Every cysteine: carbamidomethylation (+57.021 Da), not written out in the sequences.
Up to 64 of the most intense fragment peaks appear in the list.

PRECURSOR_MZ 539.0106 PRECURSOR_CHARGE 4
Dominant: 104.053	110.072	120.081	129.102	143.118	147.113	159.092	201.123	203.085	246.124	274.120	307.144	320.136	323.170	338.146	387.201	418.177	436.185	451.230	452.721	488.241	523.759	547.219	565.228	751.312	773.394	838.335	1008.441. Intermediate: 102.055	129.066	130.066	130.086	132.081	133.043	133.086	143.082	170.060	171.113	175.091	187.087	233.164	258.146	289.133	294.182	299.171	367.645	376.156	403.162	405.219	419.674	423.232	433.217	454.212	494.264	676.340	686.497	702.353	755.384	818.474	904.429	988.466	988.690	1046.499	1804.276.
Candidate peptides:
* EAHLPPGAMAAVGLSWEECK [99%]
Modifications: only the fixed ones | Elemental formula: C94H145N25O29S2 | Theoretical neutral mass: 2152.0081 Da | Intensity explained: 88% | Bonds covered: 15 of 19 | Taxon: Homo sapiens | Residues the ladder does not order: E1-H3, G13-L14
Labelled peaks: 773.394 is b8, 565.228 is y4, 838.335 is y6, 159.092 is immonium W, 104.053 is immonium M, 307.144 is y2, 488.241 is b10(2+), 451.230 is b4, 201.123 is int. LS, 751.312 is y5, 452.721 is b9(2+), 338.146 is b3, 436.185 is y3, 143.118 is int. AV-CO, 274.120 is int. SW, 129.102 is y1-H2O, 523.759 is b11(2+), 1008.441 is y8, 110.072 is immonium H, 147.113 is y1, 418.177 is y3-H2O, 387.201 is b8(2+), 203.085 is int. AM, 246.124 is int. SW-CO, 547.219 is y4-H2O, 320.136 is b3-H2O, 323.170 is b6(2+), 904.429 is b9, 102.055 is a1, 454.212 is int. PPGAM, 1046.499 is b11, 130.086 is y1-NH3, 755.384 is b8-H2O, 258.146 is int. GLS, 175.091 is int. AM-CO, 367.645 is y5-NH3(2+), 376.156 is y5(2+), 423.232 is a4, 129.066 is int. GA, 433.217 is b4-H2O, 419.674 is y6(2+), 702.353 is b7, 143.082 is int. AA, 171.113 is int. AV, 299.171 is int. AAVG, 289.133 is y2-H2O, 403.162 is int. SWE, 133.043 is immonium C(cam)

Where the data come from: The analysed material came from Homo sapiens. Experimental condition: method: Q Exactive, LC-MS/MS. The digesting enzyme was trypsin. The experiment used HCD for fragmentation.